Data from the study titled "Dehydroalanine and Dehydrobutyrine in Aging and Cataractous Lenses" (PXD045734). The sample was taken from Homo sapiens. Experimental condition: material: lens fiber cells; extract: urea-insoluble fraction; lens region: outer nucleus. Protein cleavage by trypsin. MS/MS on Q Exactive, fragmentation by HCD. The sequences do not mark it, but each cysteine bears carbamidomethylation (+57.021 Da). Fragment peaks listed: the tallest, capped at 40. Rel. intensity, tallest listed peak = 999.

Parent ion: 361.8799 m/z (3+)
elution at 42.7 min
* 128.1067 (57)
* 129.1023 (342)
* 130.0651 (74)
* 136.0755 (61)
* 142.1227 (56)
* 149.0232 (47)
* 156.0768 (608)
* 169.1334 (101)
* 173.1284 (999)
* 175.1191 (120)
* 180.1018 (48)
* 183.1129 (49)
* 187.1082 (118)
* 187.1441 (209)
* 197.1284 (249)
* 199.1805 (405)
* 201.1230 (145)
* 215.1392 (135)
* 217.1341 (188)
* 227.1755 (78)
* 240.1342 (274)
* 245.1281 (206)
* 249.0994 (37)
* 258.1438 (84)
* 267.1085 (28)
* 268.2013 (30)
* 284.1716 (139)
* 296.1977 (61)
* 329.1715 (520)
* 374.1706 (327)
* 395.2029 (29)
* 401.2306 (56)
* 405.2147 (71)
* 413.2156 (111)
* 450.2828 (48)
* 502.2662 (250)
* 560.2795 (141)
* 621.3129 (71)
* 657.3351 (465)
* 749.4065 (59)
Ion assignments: y1 +H (156.08), y2 +K (284.17), y3 +E (413.22), y4 +F (560.28), y5 +P (657.34), y5++ (329.17), b2 +LL (227.18), y3-H2O (395.20), a2 (199.18), PFE internal (374.17), FEK internal (405.21), PFEK internal (502.27)
Assignment: LLTVPFEKH
How sure: almost certain, 99%
Modified residues: none; Calculated mass: 1082.6124 Da; Matched intensity: 44%; Cleavages seen: 6 of 8; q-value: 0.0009; Protein match: 6-phosphogluconolactonase (PGLS, O95336); Position in protein: 247-255; Protein's organism: Homo sapiens; Peptide ends: one end was not made by the enzyme; Residues the ladder does not order: T3-V4